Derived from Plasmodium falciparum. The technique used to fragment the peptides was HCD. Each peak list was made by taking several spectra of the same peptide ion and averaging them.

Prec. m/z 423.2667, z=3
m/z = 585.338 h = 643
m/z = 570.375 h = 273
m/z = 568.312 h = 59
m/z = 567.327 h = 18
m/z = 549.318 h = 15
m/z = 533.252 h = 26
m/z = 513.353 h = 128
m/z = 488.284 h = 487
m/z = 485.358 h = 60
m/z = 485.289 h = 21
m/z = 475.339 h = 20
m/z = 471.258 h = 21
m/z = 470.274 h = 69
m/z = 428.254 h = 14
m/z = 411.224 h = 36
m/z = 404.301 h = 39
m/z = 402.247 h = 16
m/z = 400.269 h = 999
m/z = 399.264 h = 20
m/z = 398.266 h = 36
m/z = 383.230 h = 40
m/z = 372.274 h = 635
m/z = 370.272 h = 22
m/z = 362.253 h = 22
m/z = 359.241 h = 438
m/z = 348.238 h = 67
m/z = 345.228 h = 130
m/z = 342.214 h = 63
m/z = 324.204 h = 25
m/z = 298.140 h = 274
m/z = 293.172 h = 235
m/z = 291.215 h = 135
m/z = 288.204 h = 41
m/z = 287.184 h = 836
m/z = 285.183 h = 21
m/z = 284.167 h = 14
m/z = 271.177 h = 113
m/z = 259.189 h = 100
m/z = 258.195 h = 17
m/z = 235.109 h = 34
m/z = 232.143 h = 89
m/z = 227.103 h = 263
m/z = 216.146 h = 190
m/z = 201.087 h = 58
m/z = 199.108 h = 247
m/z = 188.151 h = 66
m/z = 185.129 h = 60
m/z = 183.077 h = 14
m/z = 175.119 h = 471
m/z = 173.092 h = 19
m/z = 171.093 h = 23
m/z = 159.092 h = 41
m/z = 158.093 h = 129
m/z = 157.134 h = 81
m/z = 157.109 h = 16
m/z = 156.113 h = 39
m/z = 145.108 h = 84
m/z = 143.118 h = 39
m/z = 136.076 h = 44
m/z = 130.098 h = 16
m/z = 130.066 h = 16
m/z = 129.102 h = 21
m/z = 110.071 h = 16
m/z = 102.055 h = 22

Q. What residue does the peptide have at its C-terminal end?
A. Arginine (R)

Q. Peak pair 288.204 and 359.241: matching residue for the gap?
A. With a residue mass of 71.037, alanine (A) matches the gap of 71.037.

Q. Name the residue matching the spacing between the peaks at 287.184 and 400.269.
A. The observed gap, 113.085, agrees with the residue mass of leucine or isoleucine (L/I), 113.084.

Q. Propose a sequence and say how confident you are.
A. (itraq4)-AALIGIPEALR
Confidence: 99%

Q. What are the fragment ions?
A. {"y1": 175.12, "y2": 288.20, "y3": 359.24, "y4": 488.28, "y5": 585.34, "y5++": 293.17, "b1": 216.15, "b2": 287.18, "b3": 400.27, "b4": 513.35, "b5": 570.38, "y1-H2O": 157.11, "y1-NH3": 158.09, "y2-NH3": 271.18, "y3-NH3": 342.21, "y4-H2O": 470.27, "y4-NH3": 471.26, "y5-H2O": 567.33, "y5-NH3": 568.31, "y5-H2O++": 284.17, "a1": 188.15, "a2": 259.19, "a3": 372.27, "a4": 485.36, "internal AL-CO": 157.13, "internal EA-CO": 173.09, "internal EA-H2O": 183.08, "internal AL": 185.13, "internal PE-CO": 199.11, "internal EA": 201.09, "internal PE": 227.10, "internal PEA": 298.14, "internal IPEA": 411.22, "E immonium": 102.06, "cleaved tag": 145.11}

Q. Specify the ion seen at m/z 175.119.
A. The peak at m/z 175.119 belongs to y1, i.e. the last residue (R), charge 1+.